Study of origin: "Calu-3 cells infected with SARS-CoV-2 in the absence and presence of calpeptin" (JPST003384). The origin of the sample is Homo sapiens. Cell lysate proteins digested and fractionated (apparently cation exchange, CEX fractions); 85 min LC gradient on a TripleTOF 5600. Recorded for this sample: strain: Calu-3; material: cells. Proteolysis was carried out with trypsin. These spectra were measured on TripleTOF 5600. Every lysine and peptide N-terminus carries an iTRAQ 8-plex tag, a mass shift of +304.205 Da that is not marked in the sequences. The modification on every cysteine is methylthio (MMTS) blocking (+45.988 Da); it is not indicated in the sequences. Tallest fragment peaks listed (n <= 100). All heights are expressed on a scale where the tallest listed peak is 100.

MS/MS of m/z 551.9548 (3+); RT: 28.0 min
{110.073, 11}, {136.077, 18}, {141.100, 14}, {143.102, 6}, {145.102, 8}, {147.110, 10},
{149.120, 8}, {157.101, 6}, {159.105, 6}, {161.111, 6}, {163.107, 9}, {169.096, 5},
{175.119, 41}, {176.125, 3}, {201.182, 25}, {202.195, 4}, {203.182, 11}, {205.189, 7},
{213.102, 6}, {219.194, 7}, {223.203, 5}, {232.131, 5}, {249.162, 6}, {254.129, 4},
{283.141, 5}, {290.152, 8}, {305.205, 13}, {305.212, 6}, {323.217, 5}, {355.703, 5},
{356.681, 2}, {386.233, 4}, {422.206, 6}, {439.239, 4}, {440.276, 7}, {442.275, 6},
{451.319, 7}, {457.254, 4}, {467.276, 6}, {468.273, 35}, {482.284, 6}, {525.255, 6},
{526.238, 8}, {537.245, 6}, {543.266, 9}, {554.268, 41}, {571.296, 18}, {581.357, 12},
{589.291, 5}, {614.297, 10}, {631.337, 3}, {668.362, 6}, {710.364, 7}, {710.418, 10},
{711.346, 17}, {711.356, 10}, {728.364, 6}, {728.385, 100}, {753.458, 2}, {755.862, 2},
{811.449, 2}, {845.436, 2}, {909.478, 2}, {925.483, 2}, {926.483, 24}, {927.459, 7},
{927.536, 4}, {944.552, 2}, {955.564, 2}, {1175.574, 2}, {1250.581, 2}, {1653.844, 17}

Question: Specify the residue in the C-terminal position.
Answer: Arginine (R)

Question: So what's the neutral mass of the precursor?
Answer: The m/z less the proton mass (1.00728), all multiplied by 3, is 1652.843 Da.

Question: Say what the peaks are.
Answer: 136.077 imm(Y) | 169.096 internal PA | 175.119 y1 | 283.141 internal PAN | 305.212 intact tag | 422.206 y7 2+ | 439.239 internal PANR | 440.276 a1 | 468.273 b1 | 537.245 y9 2+ | 543.266 y4-NH3 | 554.268 internal PANRD | 581.357 b2 | 614.297 y5-NH3 | 631.337 y5 | 710.364 y6-H2O | 711.356 y6-NH3 | 728.385 y6 | 811.449 b4 | 926.483 b5 | 1653.844 precursor

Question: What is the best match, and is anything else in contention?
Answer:
#1 YIETDPANRDR, secure